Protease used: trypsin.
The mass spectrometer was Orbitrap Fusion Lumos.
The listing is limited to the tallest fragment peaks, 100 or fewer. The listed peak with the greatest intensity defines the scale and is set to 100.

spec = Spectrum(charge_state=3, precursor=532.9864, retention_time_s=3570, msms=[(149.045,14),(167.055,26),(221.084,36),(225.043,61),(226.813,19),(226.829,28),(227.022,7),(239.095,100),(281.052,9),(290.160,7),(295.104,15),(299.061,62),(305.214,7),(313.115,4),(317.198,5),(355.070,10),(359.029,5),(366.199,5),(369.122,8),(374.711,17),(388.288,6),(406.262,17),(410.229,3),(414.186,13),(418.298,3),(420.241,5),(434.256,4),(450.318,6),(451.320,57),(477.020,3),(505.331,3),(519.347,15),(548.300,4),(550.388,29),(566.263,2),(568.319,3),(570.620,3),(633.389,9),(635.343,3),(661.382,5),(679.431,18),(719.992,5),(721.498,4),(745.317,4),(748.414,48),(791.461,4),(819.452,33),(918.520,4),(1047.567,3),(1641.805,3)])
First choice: (+304.21)-TLNDAVEVK(+304.21)
Reliability: almost certain
Calculated monoisotopic mass: 1595.9380 Da | Mass error: -0.4 ppm | Explained intensity: 32% | Cleavages seen: 8 of 8 | Measured neutral mass: 1595.937 Da
Fragment ions: cleaved tag at 305.214 | b(1) at 406.262 | y(1) at 451.320 | b(2) at 519.347 | y(2) at 550.388 | b(3) at 633.389 | y(3) at 679.431 | b(4) at 748.414 | a(5) at 791.461 | b(5) at 819.452 | b(6) at 918.520 | b(7) at 1047.567